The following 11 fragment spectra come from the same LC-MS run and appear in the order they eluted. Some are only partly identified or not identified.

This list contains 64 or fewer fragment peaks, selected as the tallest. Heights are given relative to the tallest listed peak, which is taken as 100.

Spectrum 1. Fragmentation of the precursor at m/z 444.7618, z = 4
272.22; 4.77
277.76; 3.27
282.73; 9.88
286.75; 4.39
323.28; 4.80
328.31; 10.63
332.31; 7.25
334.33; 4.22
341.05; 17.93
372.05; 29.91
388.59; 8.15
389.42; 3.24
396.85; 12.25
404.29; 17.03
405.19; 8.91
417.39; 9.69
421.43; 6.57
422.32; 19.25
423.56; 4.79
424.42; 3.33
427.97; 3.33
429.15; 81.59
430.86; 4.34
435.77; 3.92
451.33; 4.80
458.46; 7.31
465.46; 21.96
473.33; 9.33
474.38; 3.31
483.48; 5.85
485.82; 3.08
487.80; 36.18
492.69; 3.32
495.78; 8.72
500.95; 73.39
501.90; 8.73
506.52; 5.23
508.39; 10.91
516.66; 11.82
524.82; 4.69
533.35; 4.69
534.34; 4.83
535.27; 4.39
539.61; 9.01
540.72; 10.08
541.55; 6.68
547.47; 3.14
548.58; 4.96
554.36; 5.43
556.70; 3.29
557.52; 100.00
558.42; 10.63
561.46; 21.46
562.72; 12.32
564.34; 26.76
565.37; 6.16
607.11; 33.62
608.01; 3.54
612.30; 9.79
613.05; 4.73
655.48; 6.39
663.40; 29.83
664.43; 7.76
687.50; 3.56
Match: (+304.21)-VC(+57.02)VLAHHFGK(+304.21)
Conf.: 99%
Calculated mass: 1775.0162 Da
Bond coverage: 9 of 9
From protein: Hemoglobin subunit beta (HBB, P68871)
Order not shown by the fragments: none
Assigned peaks:
396.85,y4++
404.29,b1
451.33,y1
465.46,y5++
500.95,y6++
508.39,y2
557.52,y7++
561.46,b7++
564.34,b2
565.37,b2 isotope
607.11,y8++
655.48,y3
663.40,b3 or b9++

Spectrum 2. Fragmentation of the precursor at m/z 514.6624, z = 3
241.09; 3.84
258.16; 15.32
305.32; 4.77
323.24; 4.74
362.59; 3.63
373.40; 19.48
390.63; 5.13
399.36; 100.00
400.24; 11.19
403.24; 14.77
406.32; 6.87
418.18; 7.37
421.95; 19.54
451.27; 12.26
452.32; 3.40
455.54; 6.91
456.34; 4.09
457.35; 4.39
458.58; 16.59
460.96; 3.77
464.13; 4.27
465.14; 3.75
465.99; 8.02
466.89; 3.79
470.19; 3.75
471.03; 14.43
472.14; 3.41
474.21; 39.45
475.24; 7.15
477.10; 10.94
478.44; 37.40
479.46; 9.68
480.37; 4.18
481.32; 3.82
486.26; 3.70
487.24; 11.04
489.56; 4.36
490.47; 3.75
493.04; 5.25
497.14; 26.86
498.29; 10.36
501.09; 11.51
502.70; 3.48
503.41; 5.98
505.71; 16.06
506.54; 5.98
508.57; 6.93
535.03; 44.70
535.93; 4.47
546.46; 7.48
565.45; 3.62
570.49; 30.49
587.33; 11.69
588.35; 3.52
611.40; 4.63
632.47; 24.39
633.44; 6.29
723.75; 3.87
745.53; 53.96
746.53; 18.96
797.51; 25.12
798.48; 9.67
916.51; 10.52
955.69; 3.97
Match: (+304.21)-LTLLPLLANNR
Conf.: 99%
Calculated mass: 1540.9626 Da
Bond coverage: 6 of 10
From protein: S-arrestin (SAG, P10523)
Order not shown by the fragments: L1-L3, N9-R11
Assigned peaks:
373.40,b4++
399.36,y7++
403.24,y3
421.95,b5++
474.21,y4
475.24,y4 isotope
478.44,b6++
535.03,b7++
570.49,b8++
587.33,y5
588.35,y5 isotope
632.47,b3
633.44,b3 isotope
745.53,b4
746.53,b4 isotope
797.51,y7
798.48,y7 isotope
955.69,b6

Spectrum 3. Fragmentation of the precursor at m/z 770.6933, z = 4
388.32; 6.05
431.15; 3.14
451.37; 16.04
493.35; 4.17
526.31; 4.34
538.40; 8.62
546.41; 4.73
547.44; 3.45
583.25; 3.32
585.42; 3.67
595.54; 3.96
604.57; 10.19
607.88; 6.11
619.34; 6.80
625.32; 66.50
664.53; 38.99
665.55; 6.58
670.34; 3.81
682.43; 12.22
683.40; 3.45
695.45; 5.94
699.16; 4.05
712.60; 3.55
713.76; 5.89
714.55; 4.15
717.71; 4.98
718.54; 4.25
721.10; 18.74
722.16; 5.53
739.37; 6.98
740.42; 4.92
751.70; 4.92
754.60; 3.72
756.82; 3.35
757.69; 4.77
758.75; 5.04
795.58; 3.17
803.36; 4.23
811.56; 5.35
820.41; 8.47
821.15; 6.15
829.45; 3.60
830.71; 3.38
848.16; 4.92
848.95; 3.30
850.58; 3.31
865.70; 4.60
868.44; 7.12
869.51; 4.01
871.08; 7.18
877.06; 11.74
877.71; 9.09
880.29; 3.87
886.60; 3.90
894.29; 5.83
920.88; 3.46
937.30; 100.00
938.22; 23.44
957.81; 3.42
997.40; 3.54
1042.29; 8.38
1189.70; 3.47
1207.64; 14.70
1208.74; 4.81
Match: (+304.21)-SYSMIVN(+0.98)NLLK(+304.21)PISVEGSSK(+304.21)
Conf.: 55%
Competing matches: (+304.21)-SYSMIVNN(+0.98)LLK(+304.21)PISVEGSSK(+304.21) (40%)
The doubt is over which residue is modified.
From protein: Calcyclin-binding protein (CACYBP, Q9HB71)
Assigned peaks (first sequence):
451.37,y1
538.40,y2
604.57,y9++
625.32,y3
664.53,b9++
682.43,y4
683.40,y4 isotope
721.10,b10++
820.41,y10++
877.06,y11++
886.60,b5
937.30,b11++
1042.29,b13++
1189.70,y9-H2O
1207.64,y9
1208.74,y9 isotope

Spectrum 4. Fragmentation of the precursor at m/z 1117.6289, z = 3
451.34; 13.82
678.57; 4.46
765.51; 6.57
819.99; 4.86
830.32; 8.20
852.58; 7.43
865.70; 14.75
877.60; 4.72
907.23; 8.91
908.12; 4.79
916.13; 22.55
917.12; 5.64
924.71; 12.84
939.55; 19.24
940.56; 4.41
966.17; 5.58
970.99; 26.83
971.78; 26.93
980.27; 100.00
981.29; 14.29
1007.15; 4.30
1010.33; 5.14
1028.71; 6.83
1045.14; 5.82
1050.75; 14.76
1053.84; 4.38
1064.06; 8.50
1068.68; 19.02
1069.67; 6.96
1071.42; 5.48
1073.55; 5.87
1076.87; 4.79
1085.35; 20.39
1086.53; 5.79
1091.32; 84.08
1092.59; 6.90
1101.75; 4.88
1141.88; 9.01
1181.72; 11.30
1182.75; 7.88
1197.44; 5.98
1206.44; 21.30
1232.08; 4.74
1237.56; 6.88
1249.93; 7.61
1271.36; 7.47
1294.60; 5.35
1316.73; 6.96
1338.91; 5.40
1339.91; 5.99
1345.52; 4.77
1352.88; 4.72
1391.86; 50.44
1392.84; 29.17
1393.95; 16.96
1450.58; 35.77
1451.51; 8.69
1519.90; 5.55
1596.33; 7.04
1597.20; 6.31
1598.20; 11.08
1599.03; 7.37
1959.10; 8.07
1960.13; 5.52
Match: (+304.21)-K(+304.21)LEVFLC(+57.02)C(+57.02)ATQPIIESSSNIK(+304.21) picked at isotope +1
Conf.: 99%
Calculated mass: 3348.8607 Da
Bond coverage: 13 of 20
From protein: Protein XRP2 (RP2, O75695)
Order not shown by the fragments: K1-L6, N19-I20
Assigned peaks:
451.34,y1
678.57,y3
765.51,y4
830.32,b8++
852.58,y5
865.70,b9++
907.23,b10-H2O++
916.13,b10++
939.55,y6
940.56,y6 isotope
970.99,b11-H2O++
980.27,b11++
1028.71,b12++
1050.75,a4
1068.68,y7
1069.67,y7 isotope
1085.35,b13++
1141.88,b14++
1181.72,y8
1182.75,y8 isotope
1206.44,b15++
1249.93,b16++
1338.91,b6
1391.86,y10
1392.84,y10 isotope
1450.58,b20++
1519.90,y11
1959.10,b11
1960.13,b11 isotope

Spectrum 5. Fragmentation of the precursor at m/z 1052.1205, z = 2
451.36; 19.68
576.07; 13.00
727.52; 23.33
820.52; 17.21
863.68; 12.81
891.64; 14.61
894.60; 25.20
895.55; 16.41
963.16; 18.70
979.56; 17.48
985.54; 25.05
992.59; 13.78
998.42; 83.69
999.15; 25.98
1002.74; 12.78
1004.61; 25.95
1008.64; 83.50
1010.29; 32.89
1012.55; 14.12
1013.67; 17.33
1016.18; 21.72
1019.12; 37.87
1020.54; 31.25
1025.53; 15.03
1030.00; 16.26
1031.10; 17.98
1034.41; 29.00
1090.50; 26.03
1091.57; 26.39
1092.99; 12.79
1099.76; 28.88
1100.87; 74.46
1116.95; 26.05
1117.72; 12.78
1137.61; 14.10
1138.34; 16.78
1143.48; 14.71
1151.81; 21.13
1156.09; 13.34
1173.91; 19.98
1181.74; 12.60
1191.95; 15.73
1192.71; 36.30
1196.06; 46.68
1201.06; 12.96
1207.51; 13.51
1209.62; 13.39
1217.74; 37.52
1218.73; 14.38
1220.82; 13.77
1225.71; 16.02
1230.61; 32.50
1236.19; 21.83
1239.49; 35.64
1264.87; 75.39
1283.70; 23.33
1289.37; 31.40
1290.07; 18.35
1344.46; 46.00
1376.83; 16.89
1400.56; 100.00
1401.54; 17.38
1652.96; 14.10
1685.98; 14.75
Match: (+304.21)-LSLSN(+0.98)AISTALPLTQLR
Conf.: 60%
Assigned peaks:
727.52,y6
820.52,b5
891.64,b6
894.60,y8-NH3
895.55,y8-NH3 isotope
1004.61,b7
1012.55,y9
1091.57,b8
1099.76,y10
1192.71,b9
1283.70,y12
1376.83,b11
1685.98,y16

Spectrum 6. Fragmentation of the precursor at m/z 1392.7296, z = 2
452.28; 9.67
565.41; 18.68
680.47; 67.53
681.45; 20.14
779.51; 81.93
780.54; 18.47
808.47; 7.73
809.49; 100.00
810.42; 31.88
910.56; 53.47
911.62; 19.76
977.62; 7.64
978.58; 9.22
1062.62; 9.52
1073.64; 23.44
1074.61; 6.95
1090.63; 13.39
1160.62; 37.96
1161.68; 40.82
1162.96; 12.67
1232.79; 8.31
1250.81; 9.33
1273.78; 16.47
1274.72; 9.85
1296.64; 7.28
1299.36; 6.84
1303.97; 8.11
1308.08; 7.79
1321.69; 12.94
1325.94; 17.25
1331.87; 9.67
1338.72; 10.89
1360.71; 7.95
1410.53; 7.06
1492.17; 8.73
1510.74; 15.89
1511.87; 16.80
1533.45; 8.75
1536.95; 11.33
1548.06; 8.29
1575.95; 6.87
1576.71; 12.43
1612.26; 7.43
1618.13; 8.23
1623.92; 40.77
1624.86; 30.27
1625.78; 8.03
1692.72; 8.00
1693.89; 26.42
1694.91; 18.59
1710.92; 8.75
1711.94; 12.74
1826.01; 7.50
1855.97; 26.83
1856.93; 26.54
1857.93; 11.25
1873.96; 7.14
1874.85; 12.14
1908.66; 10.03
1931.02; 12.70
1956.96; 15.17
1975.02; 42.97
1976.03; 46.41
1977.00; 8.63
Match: (+304.21)-FIDVPTLC(+57.02)EMLSYTPSSSK(+304.21) picked at isotope +1
Conf.: 99%
Calculated mass: 2782.4418 Da
Bond coverage: 12 of 18
From protein: Mannose-6-phosphate isomerase (MPI, P34949)
Order not shown by the fragments: P5-T6, E9-M10, P15-K19
Assigned peaks:
452.28,b1
565.41,b2
680.47,b3
681.45,b3 isotope
779.51,b4
780.54,b4 isotope
809.49,y5
810.42,y5 isotope
910.56,y6
911.62,y6 isotope
977.62,b6
1062.62,a7
1073.64,y7
1074.61,y7 isotope
1090.63,b7
1160.62,y8
1232.79,b8-H2O
1250.81,b8
1273.78,y9
1274.72,y9 isotope
1510.74,b10
1511.87,b10 isotope
1623.92,b11
1624.86,b11 isotope
1693.89,y12
1694.91,y12 isotope
1710.92,b12
1855.97,b13-H2O
1856.93,b13-H2O isotope
1873.96,b13
1956.96,b14-H2O
1975.02,b14
1976.03,b14 isotope

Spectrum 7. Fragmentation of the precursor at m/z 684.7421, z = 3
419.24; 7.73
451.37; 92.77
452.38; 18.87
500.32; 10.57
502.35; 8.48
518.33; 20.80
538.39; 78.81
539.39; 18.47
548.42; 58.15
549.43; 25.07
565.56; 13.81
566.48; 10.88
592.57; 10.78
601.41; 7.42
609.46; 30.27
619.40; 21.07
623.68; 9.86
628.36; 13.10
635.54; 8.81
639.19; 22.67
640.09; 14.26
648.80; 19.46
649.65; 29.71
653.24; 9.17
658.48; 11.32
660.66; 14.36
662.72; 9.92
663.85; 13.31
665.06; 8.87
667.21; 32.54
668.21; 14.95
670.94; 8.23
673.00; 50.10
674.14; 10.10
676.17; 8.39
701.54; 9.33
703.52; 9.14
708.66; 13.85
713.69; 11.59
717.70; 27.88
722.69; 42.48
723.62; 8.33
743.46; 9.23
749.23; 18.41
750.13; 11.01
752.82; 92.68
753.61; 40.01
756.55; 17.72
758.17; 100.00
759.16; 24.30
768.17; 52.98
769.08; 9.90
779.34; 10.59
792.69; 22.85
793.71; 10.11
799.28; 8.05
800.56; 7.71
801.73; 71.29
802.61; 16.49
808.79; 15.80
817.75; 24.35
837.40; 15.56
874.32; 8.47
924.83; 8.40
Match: GM(+15.99)TLVTPLQLLLFASK(+304.21)
Conf.: 99%
Calculated mass: 2051.2025 Da
Bond coverage: 11 of 15
From protein: ATP-dependent RNA helicase A (DHX9, Q08211)
Order not shown by the fragments: G1-M2, P7-Q9
Assigned peaks:
419.24,b4
451.37,y1
452.38,y1 isotope
500.32,b5-H2O
518.33,b5
538.39,y2
539.39,y2 isotope
548.42,y7++
592.57,b11++
601.41,b6-H2O
609.46,y3
619.40,b6
717.70,y10++
722.69,b13++
756.55,y4
758.17,b14++
768.17,y11++
801.73,b15++
817.75,y12++
874.32,y13++
924.83,y14++

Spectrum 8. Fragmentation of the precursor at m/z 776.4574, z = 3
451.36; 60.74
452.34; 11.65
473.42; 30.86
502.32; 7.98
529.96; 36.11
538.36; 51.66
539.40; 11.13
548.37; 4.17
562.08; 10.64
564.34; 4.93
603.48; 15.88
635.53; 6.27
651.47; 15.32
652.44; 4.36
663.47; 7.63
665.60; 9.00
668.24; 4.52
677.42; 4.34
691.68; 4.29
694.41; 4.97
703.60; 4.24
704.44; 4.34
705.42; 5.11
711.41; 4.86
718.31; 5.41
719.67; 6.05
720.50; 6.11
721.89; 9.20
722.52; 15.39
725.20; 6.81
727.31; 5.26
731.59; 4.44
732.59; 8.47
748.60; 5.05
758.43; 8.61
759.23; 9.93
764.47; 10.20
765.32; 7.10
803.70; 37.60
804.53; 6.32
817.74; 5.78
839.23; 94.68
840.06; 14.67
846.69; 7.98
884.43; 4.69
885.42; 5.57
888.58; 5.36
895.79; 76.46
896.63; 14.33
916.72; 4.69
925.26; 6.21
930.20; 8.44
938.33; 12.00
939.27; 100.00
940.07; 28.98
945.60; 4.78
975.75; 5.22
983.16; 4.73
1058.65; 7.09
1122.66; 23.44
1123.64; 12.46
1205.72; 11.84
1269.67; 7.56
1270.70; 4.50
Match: TGVTGPYVLGTGLILYALSK(+304.21)
Conf.: 90%
Calculated mass: 2326.3473 Da
Bond coverage: 8 of 19
From protein: ATP synthase peripheral stalk subunit b, mitochondrial (ATP5PB, P24539)
Order not shown by the fragments: T1-L9, T11-I14
Assigned peaks:
451.36,y1
452.34,y1 isotope
473.42,b10++
538.36,y2
539.40,y2 isotope
651.47,y3
652.44,y3 isotope
665.60,b14++
704.44,y4-H2O
720.50,y11++
721.89,b15++
722.52,y4
803.70,b16++
839.23,b17++
885.42,y5
888.58,b9
895.79,b18++
930.20,b19-H2O++
939.27,b19++
945.60,b10

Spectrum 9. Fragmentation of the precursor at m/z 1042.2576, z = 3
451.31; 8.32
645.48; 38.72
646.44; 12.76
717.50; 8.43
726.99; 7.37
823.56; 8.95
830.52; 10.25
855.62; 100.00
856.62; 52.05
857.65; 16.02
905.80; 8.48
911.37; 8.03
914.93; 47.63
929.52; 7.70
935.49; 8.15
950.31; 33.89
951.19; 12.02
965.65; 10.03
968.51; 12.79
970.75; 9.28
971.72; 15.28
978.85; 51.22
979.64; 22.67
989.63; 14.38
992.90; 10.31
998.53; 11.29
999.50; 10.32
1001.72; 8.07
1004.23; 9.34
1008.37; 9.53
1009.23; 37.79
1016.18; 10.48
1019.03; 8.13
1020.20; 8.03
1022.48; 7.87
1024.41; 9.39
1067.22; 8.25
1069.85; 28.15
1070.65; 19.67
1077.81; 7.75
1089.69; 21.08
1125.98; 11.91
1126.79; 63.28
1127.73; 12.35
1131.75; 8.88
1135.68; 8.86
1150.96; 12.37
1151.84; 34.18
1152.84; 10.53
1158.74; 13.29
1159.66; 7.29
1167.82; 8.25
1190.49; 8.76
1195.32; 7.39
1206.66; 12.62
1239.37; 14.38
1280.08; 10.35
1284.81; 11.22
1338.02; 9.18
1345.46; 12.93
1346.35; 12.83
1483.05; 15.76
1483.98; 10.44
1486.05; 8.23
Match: (+304.21)-YSDFDLLNNSLQIAGLSLPLPPK(+304.21) picked at isotope +1
Conf.: 30%
Competing matches: (+304.21)-YSDFDLLNN(+0.98)SLQIAGLSLPLPPK(+304.21) (15%); (+304.21)-YSDFDLLN(+0.98)NSLQIAGLSLPLPPK(+304.21) (15%)
Assigned peaks (first sequence):
451.31,y1
645.48,y3
646.44,y3 isotope
855.62,y5
856.62,y5 isotope
914.93,b13++
950.31,b14++
968.51,y6
978.85,b15++
1069.85,b17-H2O++
1151.84,y8-NH3
1152.84,y8-NH3 isotope
1158.74,b7
1159.66,b7 isotope

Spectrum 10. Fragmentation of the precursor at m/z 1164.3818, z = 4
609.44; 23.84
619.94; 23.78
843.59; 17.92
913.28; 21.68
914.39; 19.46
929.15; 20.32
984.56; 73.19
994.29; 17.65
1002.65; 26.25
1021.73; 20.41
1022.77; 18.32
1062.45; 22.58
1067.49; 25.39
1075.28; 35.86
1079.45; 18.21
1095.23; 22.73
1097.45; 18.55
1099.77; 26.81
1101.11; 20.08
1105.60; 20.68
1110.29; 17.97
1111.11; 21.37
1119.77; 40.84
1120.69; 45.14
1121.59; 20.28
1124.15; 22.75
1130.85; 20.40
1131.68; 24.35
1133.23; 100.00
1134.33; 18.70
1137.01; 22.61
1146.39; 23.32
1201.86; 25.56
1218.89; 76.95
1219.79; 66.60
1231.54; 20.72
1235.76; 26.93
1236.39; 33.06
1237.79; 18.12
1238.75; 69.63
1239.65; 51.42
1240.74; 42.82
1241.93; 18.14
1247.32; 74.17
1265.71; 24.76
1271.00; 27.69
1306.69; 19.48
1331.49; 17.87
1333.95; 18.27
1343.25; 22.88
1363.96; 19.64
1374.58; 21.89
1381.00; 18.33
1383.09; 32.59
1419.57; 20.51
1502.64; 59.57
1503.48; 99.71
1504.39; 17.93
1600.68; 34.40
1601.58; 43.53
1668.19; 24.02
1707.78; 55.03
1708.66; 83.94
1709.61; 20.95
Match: (+304.21)-YWGTPIPIVHC(+57.02)PVC(+57.02)GPTPVPLEDLPVTLPNIASFTGK(+304.21) picked at isotope +3
Conf.: 90%
Calculated mass: 4650.4879 Da
Bond coverage: 10 of 36
From protein: Leucine--tRNA ligase, mitochondrial (LARS2, Q15031)
Order not shown by the fragments: Y1-P7, I8-V13, C14-G15, P16-T17, P18-V19, P20-L24, P25-V26, T27-L28, P29-A32, S33-F34, T35-K37
Assigned peaks:
609.44,y3
619.94,y9++
843.59,y5
913.28,b13++
1021.73,b15++
1099.77,y18-H2O++
1119.77,b7
1120.69,b17++
1218.89,b19++
1238.75,y9
1239.65,y9 isotope
1502.64,b24++
1600.68,b26++
1707.78,b28++

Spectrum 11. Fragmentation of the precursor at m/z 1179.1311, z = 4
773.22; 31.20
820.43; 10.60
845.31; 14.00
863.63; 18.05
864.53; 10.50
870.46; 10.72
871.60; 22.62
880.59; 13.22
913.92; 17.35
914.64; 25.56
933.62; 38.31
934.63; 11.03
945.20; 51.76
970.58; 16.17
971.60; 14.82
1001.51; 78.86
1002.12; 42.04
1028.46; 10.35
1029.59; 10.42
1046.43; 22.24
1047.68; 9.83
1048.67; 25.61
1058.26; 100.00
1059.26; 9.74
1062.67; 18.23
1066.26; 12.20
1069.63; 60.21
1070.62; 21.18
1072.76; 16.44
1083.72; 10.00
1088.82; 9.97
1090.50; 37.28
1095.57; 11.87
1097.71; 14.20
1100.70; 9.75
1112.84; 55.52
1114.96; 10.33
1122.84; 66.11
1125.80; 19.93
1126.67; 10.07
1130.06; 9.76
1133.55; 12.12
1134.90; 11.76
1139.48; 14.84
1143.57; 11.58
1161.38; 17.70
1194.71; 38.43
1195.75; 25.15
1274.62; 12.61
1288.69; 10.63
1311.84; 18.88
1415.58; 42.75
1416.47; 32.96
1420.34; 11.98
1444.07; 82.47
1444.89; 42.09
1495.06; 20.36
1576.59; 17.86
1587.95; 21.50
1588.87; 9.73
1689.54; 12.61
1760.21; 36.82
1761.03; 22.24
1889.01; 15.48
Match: (+304.21)-LAELNSYVPVTAYTGPLVEDFLSGFQVVVLTNTPLEDQLR picked at isotope +1
Conf.: 45%
Competing matches: (+304.21)-LAELNSYVPVTAYTGPLVEDFLSGFQVVVLTN(+0.98)TPLEDQLR (10%)
Either deamidation, or the instrument picked a heavier isotope.
Assigned peaks (first sequence):
773.22,y6
845.31,b5
870.46,y7
1095.57,b7
1194.71,b8
1195.75,b8 isotope
1274.62,b9-NH3
1415.58,y25++
1444.07,y26++
1495.06,b25++
1760.21,y32++

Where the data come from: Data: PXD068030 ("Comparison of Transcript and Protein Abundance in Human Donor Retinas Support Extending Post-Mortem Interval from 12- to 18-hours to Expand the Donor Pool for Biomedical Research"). The analysed material came from Homo sapiens. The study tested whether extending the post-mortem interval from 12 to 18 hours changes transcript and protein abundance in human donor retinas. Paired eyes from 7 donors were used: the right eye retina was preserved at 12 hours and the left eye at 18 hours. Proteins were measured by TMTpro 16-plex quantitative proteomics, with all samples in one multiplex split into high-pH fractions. Recorded for this sample: material: retina (macular punch inferior to fovea); mixed in multiplex: post-mortem interval 12 h and 18 h, 7 donors; fraction: high pH fraction 40% acetonitrile. Proteins were digested with trypsin. Acquisition details: instrument Orbitrap Eclipse, fragmentation CID. Fragment masses are of low resolution, good to about 0.5 m/z.